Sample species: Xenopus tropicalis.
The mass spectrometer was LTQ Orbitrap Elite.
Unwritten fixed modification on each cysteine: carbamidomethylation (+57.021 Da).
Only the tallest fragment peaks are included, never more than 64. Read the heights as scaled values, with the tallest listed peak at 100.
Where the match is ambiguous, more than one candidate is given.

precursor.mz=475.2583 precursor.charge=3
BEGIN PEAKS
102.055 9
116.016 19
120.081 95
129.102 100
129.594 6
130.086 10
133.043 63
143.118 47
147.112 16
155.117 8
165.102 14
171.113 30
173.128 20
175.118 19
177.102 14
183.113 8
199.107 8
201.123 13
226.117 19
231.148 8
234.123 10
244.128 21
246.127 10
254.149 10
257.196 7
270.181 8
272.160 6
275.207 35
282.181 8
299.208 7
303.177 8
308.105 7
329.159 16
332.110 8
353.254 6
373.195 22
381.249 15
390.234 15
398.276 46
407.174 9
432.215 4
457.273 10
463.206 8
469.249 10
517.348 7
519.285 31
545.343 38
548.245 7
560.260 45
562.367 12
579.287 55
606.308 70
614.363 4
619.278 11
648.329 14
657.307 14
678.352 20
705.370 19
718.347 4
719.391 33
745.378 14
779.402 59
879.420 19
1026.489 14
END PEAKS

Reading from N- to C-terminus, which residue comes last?
K = lysine.

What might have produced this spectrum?
KAVVFCLSEDKK
ID confidence: 0.99

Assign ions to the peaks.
[(147.112, "y1 +K"), (275.207, "y2 +K"), (390.234, "y3 +D"), (606.308, "y5 +SE"), (719.391, "y6 +L"), (879.420, "y7 +C"), (1026.489, "y8 +F"), (648.329, "y11++ +AVV"), (299.208, "b3 +KAV"), (398.276, "b4 +V"), (545.343, "b5 +F"), (705.370, "b6 +C"), (129.102, "y1-H2O"), (130.086, "y1-NH3"), (257.196, "y2-H2O"), (129.594, "y2-NH3++"), (183.113, "b2-NH3"), (282.181, "b3-NH3"), (381.249, "b4-NH3"), (517.348, "a5"), (469.249, "precursor-H2O+++"), (143.118, "int AV-CO"), (171.113, "int AV"), (173.128, "int LS-CO"), (201.123, "int LS"), (244.128, "int DK"), (270.181, "int AVV"), (308.105, "int FC"), (332.110, "int SED"), (407.174, "int VFC"), (102.055, "imm. E"), (120.081, "imm. F"), (133.043, "imm. C(cam)")]

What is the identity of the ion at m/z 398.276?
mz=398.276; ion=b4; description=the first 4 residues (KAVV), charge 1+